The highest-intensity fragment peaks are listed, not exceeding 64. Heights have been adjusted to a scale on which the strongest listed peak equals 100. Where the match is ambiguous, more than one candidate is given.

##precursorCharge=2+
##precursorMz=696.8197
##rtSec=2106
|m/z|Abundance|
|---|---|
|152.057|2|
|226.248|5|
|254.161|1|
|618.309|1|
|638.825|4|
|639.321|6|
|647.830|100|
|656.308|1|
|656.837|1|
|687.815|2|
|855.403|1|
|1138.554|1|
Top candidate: RPSYTYSPVS(+79.97)R [0.70]; alternatively RPSYTYS(+79.97)PVSR [0.10]; alternatively RPS(+79.97)YTYSPVSR [0.05]
What each peak is (top candidate): 254.161 -> b2, 647.830 -> precursor-H3PO4 2+, 687.815 -> precursor-H2O 2+, 855.403 -> b7, 1138.554 -> y10-H3PO4

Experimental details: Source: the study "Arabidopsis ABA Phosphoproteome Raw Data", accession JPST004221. The origin of the sample is Arabidopsis thaliana. Proteolysis: trypsin. Acquired on Q Exactive with HCD.